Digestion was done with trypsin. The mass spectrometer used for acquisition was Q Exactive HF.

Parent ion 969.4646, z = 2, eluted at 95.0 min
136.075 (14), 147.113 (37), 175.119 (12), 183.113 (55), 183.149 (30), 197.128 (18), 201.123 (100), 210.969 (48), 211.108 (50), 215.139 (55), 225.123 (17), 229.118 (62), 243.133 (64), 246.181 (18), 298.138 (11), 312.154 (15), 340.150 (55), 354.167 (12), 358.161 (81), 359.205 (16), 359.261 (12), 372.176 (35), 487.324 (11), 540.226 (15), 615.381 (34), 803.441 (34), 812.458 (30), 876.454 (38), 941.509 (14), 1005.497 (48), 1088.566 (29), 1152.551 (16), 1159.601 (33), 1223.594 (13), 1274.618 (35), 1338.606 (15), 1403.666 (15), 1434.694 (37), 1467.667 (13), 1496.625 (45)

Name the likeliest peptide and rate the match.
EVELEDAFENM[Oxidation]GAQLVK
Probability correct: 0.99

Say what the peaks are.
147.113 → y1
201.123 → a2
211.108 → b2-18
215.139 → internal EL-28
225.123 → internal EL-18
229.118 → b2
243.133 → internal EL
246.181 → y2
340.150 → b3-18
354.167 → internal ELE-18
358.161 → b3
359.261 → y3
372.176 → internal ELE
487.324 → y4
615.381 → y6
812.458 → y8-64
876.454 → y8
941.509 → y9-64
1005.497 → y9
1088.566 → y10-64
1152.551 → y10
1159.601 → y11-64
1223.594 → y11
1274.618 → y12-64
1338.606 → y12
1403.666 → y13-64
1467.667 → y13

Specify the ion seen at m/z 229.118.
For m/z 229.118, the assignment is b2: the first 2 residues (EV), charge 1+.